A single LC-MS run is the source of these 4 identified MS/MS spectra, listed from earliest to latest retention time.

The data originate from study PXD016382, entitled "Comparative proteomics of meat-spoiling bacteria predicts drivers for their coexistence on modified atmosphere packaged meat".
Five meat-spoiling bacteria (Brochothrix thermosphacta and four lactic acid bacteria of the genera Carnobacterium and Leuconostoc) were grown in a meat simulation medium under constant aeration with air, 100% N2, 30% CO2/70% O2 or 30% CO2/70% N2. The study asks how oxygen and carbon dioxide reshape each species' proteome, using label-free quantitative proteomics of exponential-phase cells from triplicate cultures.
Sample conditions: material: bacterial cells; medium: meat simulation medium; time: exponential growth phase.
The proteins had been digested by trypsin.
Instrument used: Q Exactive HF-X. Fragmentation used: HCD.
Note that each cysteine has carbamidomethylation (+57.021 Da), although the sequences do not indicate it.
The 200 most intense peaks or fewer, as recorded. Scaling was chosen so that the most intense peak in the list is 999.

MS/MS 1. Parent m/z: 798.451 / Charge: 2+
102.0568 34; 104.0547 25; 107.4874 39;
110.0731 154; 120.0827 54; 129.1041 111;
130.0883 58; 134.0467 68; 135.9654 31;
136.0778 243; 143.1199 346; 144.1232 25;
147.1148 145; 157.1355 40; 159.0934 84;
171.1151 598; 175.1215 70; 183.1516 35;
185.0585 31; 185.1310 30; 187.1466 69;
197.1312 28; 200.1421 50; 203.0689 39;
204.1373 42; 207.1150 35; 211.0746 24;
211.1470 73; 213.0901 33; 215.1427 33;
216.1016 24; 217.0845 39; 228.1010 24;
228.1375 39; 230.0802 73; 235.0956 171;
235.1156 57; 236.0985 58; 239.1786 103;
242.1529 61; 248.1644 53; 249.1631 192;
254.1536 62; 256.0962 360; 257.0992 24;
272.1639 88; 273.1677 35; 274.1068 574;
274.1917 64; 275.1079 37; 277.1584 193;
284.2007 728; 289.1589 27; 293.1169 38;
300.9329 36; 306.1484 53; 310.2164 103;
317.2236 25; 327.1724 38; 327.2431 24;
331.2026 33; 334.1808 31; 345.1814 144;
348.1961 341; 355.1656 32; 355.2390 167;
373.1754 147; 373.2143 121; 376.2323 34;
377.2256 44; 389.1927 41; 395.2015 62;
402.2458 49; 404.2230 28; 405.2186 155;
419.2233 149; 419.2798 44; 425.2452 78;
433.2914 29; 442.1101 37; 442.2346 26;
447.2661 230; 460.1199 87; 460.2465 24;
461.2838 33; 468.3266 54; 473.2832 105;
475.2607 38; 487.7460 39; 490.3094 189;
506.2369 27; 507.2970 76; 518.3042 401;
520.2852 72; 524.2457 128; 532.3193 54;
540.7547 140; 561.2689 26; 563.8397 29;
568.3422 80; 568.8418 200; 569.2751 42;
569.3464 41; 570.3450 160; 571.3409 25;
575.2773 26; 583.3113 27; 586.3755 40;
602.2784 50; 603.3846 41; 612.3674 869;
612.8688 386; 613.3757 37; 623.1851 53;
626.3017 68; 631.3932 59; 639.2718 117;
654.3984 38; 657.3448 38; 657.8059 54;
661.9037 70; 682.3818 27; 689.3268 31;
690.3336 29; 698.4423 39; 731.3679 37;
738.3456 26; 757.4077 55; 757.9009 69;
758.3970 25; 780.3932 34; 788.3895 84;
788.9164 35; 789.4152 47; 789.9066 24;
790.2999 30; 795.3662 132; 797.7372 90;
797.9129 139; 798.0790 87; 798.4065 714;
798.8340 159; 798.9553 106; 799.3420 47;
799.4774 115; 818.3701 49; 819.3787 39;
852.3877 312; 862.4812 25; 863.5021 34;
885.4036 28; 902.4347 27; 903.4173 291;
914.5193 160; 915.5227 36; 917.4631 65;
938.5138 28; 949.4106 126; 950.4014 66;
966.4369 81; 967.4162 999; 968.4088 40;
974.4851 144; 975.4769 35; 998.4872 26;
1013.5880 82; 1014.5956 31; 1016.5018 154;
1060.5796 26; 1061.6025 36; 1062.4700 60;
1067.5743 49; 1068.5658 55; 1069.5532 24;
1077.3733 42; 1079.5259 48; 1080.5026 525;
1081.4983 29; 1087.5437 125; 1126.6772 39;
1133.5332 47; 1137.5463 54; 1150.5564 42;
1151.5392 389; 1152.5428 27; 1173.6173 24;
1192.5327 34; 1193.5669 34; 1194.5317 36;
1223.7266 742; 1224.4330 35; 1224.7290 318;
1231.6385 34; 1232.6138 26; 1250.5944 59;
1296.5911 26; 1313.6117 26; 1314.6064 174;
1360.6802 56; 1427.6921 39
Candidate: N(deam)SAVPLVDTKPLNAR
Certainty: 0.98
Peak identities: 175.1215 y1, 185.0585 b2-H2O, 203.0689 b2, 256.0962 b3-H2O, 257.0992 b3-H2O iso1, 274.1068 b3, 275.1079 b3 iso1, 310.2164 int VPL, 345.1814 a4, 355.1656 b4-H2O, 373.1754 b4, 425.2452 int PLVD, 442.2346 int DTKP, 507.2970 y9^2+, 563.8397 y10^2+, 570.3450 y5, 583.3113 b6, 612.3674 y11^2+, 612.8688 y11^2+ iso1, 613.3757 y11^2+ iso2, 661.9037 y12^2+, 682.3818 b7, 698.4423 y6, 780.3932 b8-NH3, 914.5193 y8, 915.5227 y8 iso1, 1013.5880 y9, 1014.5956 y9 iso1, 1126.6772 y10, 1223.7266 y11, 1224.7290 y11 iso1

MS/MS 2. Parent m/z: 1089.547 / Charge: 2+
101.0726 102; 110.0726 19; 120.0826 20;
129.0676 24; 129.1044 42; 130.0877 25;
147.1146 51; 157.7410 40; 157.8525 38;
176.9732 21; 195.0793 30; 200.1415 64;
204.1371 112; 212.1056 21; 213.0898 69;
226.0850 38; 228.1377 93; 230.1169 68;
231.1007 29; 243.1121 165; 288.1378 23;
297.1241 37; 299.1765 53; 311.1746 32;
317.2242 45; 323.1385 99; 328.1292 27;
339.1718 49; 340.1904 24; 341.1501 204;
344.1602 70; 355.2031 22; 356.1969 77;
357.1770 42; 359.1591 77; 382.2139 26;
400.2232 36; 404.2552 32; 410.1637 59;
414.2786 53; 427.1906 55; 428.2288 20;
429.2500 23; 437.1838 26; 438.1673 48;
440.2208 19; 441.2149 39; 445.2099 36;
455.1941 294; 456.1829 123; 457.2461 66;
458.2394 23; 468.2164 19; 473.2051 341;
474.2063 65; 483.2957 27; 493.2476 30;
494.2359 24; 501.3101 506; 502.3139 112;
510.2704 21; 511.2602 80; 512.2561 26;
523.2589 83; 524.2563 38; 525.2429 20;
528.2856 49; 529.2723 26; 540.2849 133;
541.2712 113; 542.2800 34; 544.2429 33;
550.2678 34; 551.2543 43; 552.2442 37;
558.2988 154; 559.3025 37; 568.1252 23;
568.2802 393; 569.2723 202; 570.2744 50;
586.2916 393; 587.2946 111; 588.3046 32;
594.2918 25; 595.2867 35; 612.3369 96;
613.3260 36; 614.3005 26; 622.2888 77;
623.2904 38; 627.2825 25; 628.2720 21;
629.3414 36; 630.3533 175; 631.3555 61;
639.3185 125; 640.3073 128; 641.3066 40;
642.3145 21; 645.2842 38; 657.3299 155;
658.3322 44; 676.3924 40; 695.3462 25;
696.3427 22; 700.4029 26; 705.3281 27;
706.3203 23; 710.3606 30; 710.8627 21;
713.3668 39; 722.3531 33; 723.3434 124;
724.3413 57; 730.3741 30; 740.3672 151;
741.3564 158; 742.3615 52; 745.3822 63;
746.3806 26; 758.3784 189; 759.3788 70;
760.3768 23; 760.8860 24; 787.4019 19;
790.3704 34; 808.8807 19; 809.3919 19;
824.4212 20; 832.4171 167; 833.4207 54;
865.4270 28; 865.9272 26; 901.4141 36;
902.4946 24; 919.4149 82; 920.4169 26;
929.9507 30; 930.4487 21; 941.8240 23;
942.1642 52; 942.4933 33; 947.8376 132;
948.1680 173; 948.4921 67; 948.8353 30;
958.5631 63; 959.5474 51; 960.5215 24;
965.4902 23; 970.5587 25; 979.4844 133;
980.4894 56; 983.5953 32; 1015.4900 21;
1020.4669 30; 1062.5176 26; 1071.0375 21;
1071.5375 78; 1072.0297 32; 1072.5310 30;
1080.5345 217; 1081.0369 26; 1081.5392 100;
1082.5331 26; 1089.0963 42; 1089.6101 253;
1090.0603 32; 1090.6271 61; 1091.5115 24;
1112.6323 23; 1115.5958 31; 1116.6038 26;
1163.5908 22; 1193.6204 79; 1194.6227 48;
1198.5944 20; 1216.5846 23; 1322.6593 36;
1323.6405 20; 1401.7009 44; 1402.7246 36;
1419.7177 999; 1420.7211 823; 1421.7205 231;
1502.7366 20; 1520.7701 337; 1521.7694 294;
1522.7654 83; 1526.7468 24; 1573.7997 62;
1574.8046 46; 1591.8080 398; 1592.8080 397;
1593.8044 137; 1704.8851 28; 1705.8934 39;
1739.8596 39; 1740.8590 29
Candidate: ETQNIATPELTFSDEPSLGK selected as M+1
Certainty: 0.99
Peak identities: 101.0726 immonium Q, 120.0826 immonium F, 129.1044 y1-H2O, 130.0877 y1-NH3, 147.1146 y1, 200.1415 int NI-CO, 204.1371 y2, 212.1056 int TQ-H2O, 213.0898 b2-H2O, 228.1377 int NI, 230.1169 int TQ, 231.1007 b2, 243.1121 int QN, 299.1765 int NIA, 317.2242 y3, 340.1904 int PEL, 341.1501 b3-H2O, 344.1602 int TQN, 355.2031 int PSLG, 356.1969 int QNI, 359.1591 b3, 400.2232 int NIAT, 404.2552 y4, 445.2099 a4, 455.1941 b4-H2O, 456.1829 b4-NH3, 457.2461 int TQNI, 473.2051 b4, 474.2063 b4 iso1, 483.2957 y5-H2O, 501.3101 y5, 502.3139 y5 iso1, 558.2988 a5, 559.3025 a5 iso1, 568.2802 b5-H2O, 586.2916 b5, 587.2946 b5 iso1, 612.3369 y6-H2O, 613.3260 y6-NH3, 630.3533 y6, 631.3555 y6 iso1, 639.3185 b6-H2O, 640.3073 b6-NH3, 641.3066 b6-NH3 iso1, 642.3145 b6-NH3 iso2, 657.3299 b6, 658.3322 b6 iso1, 710.3606 y13^2+, 710.8627 y13^2+ iso1, 740.3672 b7-H2O, 741.3564 b7-NH3, 742.3615 b7-NH3 iso1, 745.3822 y7, 746.3806 y7 iso1, 758.3784 b7, 759.3788 b7 iso1, 760.3768 b7 iso2, 760.8860 y14^2+, 787.4019 y15-H2O^2+, 832.4171 y8, 833.4207 y8 iso1, 965.4902 y18-NH3^2+, 979.4844 y9, 980.4894 y9 iso1, 1062.5176 y10-H2O, 1080.5345 y10, 1081.5392 y10 iso1, 1082.5331 y10 iso2, 1193.6204 y11, 1194.6227 y11 iso1, 1322.6593 y12, 1401.7009 y13-H2O, 1419.7177 y13, 1420.7211 y13 iso1, 1421.7205 y13 iso2, 1520.7701 y14, 1521.7694 y14 iso1, 1522.7654 y14 iso2, 1573.7997 y15-H2O, 1574.8046 y15-H2O iso1, 1591.8080 y15, 1592.8080 y15 iso1, 1593.8044 y15 iso2, 1704.8851 y16, 1705.8934 y16 iso1

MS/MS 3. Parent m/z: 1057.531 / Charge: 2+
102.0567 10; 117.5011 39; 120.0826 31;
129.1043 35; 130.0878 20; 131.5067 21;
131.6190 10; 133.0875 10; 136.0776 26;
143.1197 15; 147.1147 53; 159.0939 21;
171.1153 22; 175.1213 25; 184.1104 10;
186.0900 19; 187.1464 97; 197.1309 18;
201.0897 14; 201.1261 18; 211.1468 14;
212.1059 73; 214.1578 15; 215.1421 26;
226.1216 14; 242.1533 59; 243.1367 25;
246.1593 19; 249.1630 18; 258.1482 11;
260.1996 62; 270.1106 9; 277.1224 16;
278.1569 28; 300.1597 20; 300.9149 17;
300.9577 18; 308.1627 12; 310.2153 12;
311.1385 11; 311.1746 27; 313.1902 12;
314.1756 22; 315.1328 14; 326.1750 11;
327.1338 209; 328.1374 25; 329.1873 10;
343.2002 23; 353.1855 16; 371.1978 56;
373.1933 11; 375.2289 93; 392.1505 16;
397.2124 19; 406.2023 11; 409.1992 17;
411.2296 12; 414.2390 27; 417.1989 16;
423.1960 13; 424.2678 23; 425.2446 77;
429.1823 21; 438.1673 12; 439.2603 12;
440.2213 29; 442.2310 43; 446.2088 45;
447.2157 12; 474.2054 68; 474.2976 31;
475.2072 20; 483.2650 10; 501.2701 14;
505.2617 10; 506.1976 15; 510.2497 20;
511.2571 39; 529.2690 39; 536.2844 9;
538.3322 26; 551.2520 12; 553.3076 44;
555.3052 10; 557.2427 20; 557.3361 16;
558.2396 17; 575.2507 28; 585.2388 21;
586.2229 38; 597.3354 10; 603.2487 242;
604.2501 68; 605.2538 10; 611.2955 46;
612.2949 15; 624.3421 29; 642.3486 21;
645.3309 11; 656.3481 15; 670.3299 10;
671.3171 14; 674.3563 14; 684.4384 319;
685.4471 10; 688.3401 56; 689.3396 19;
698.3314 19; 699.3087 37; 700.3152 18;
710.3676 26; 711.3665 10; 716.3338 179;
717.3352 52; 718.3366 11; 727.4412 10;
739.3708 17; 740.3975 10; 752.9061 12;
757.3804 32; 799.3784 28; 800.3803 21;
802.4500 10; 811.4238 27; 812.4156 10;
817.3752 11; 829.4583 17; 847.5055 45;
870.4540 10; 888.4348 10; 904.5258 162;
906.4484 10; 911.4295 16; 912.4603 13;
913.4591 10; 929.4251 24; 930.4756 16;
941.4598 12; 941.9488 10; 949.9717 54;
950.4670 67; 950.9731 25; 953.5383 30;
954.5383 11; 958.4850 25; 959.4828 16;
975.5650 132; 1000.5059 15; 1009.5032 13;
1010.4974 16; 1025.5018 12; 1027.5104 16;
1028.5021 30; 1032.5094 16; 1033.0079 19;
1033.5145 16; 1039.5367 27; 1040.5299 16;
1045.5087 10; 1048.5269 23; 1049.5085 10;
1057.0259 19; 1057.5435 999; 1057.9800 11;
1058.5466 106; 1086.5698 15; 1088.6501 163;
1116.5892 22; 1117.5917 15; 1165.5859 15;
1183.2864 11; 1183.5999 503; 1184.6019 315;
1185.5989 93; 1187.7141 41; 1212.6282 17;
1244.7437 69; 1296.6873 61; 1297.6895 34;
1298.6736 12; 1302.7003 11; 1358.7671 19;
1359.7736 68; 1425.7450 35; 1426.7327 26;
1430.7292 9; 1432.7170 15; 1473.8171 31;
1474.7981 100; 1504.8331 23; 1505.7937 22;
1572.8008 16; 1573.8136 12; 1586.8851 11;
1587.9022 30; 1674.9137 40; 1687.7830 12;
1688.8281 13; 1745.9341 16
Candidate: TIPNDFEIPQFTVTTMMK selected as M+1
Certainty: 0.99
Peak identities: 102.0567 immonium E, 120.0826 immonium F, 129.1043 y1-H2O, 130.0878 y1-NH3, 147.1147 y1, 187.1464 a2, 197.1309 b2-H2O, 215.1421 b2, 278.1569 y2, 327.1338 int PND, 328.1374 int PND iso1, 373.1933 int PQF, 392.1505 int DFE, 409.1992 y3, 440.2213 int IPND, 474.2054 int PNDF, 475.2072 int PNDF iso1, 506.1976 int NDFE, 510.2497 y4, 511.2571 y4 iso1, 603.2487 int PNDFE, 604.2501 int PNDFE iso1, 605.2538 int PNDFE iso2, 611.2955 y5, 612.2949 y5 iso1, 670.3299 b6-H2O, 671.3171 b6-NH3, 674.3563 int PQFTVT, 688.3401 b6, 689.3396 b6 iso1, 710.3676 y6, 711.3665 y6 iso1, 716.3338 int PNDFEI, 717.3352 int PNDFEI iso1, 718.3366 int PNDFEI iso2, 799.3784 b7-H2O, 800.3803 b7-H2O iso1, 811.4238 y7, 912.4603 b8-H2O, 913.4591 b8-H2O iso1, 930.4756 b8, 941.4598 y8-NH3, 949.9717 y16^2+, 950.4670 y16^2+ iso1, 950.9731 y16^2+ iso2, 958.4850 y8, 959.4828 y8 iso1, 1009.5032 b9-H2O, 1010.4974 b9-NH3, 1048.5269 prec-NH3^2+, 1165.5859 y10-H2O, 1183.5999 y10, 1184.6019 y10 iso1, 1185.5989 y10 iso2, 1296.6873 y11, 1297.6895 y11 iso1, 1572.8008 y13, 1573.8136 y13 iso1

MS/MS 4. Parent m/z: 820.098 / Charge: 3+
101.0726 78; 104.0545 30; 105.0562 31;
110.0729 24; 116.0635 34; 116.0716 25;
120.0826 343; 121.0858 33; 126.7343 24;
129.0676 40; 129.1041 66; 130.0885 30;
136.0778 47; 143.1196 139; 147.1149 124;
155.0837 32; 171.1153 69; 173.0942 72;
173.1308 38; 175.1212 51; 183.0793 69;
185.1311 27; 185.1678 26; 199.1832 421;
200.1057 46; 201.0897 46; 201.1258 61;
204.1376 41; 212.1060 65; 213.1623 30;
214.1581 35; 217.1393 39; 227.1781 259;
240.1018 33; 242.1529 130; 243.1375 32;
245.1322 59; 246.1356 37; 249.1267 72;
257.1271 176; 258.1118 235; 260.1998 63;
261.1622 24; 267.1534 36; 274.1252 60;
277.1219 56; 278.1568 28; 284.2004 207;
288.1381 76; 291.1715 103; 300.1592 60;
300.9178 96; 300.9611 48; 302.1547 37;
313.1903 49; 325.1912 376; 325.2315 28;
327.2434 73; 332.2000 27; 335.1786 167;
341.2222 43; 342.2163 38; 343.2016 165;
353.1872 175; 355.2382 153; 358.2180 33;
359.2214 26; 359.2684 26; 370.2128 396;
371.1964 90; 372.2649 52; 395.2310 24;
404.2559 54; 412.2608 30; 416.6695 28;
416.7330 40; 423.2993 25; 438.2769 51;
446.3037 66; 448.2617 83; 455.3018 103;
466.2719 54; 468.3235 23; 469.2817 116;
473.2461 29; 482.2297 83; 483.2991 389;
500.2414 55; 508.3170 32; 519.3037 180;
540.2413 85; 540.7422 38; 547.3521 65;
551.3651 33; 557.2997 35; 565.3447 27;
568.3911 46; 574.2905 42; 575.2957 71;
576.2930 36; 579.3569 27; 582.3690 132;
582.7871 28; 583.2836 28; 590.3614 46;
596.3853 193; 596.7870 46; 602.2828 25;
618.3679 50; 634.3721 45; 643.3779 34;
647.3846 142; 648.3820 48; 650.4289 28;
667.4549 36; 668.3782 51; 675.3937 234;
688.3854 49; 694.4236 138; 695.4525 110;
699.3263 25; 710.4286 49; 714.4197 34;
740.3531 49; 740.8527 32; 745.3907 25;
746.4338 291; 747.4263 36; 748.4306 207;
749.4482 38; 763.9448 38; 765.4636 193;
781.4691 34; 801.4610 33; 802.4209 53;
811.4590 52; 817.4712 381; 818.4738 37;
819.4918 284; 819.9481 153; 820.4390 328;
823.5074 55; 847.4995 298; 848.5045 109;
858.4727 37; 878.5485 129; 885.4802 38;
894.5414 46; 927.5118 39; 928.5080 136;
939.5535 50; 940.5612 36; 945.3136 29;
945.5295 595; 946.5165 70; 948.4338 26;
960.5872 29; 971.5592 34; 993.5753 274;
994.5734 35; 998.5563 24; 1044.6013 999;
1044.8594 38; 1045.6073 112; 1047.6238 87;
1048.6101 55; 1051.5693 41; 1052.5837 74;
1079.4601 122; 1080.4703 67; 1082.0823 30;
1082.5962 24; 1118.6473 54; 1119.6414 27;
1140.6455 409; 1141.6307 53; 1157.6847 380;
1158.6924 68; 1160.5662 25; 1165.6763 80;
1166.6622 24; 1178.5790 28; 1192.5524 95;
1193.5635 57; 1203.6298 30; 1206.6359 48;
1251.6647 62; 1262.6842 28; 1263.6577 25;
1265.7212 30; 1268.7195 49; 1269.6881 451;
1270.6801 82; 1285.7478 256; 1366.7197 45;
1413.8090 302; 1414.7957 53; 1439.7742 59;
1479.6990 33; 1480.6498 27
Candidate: MIGHYFGTGDIFASIVTGSVLSGK selected as M+1
Certainty: 0.90
Peak identities: 104.0545 immonium M, 110.0729 immonium H, 120.0826 immonium F, 121.0858 immonium F iso1, 129.1041 y1-H2O, 130.0885 y1-NH3, 136.0778 immonium Y, 147.1149 y1, 204.1376 y2, 217.1393 a2, 245.1322 b2, 291.1715 y3, 302.1547 b3, 404.2559 y4, 540.2413 b10^2+, 540.7422 b10^2+ iso1, 574.2905 a5, 575.2957 a5 iso1, 590.3614 y6, 596.7870 b11^2+, 602.2828 b5, 647.3846 y7, 648.3820 y7 iso1, 740.3531 b14-H2O^2+, 740.8527 b14-H2O^2+ iso1, 747.4263 y15^2+, 748.4306 y8, 817.4712 y17-H2O^2+, 847.4995 y9, 848.5045 y9 iso1, 928.5080 y19^2+, 960.5872 y10, 1047.6238 y11, 1079.4601 b10, 1080.4703 b10 iso1, 1118.6473 y12, 1119.6414 y12 iso1, 1192.5524 b11, 1193.5635 b11 iso1, 1265.7212 y13, 1479.6990 b14-H2O